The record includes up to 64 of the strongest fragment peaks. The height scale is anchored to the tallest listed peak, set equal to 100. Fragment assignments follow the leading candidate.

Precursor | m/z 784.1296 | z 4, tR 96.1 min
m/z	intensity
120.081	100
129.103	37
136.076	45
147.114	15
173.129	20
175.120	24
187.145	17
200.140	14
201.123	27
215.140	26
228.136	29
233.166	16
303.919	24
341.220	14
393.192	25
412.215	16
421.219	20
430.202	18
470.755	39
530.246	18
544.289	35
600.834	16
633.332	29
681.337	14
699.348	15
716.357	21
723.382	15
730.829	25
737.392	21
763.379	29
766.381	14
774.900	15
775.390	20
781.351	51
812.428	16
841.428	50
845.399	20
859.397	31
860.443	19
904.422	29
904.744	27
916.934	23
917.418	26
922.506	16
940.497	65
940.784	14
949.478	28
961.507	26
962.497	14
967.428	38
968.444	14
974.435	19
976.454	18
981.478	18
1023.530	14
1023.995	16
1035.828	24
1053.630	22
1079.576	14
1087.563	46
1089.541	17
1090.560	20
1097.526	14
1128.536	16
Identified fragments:
175.120  y1 +R
393.192  y3 +SM
530.246  y4 +H
716.357  y6 +SV
845.399  y7 +E
974.435  y8 +E
730.829  y13²⁺
781.351  y14²⁺ +T
859.397  y16²⁺ +GV
967.428  y18²⁺ +TD
1097.526  y20²⁺ +FL
841.428  b7
421.219  b7²⁺
940.497  b8 +V
470.755  b8²⁺
1087.563  b9 +F
544.289  b9²⁺
600.834  b10²⁺ +L
737.392  b13²⁺ +TDG
1023.995  b19²⁺
412.215  b7-H2O²⁺
922.506  b8-H2O
173.129  internal LS-CO
187.145  internal LT-CO
201.123  internal LS
215.140  internal LT
120.081  immonium F
Hits: {"RHAELSFVFLTDGVTGNDSLEESVHSMR": "99%"}
Precursor mass error: -1.3 ppm
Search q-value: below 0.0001
Protein: Collagen alpha-2(VI) chain (Col6a2, Q02788)
Location: 953-980
Species: Mus musculus
Neutral mass: 3132.489 Da
Residues whose order the peaks leave open: R1-F7, T11-D12, G16-S19, S23-V24, S26-M27

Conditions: Sample origin: Mus musculus. Proximal and distal colonic epithelium of healthy wild-type mice were compared using a combined metabolomics, lipidomics and proteomics workflow. Each colon region was sampled from four mice in three biopsies each. The proteomics data are label-free. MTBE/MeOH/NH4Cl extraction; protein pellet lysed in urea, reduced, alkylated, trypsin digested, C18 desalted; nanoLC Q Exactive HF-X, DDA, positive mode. Sample conditions: genotype: wild type; health: healthy. Proteolytic enzyme: trypsin. Recorded with HCD fragmentation (instrument: Q Exactive HF-X).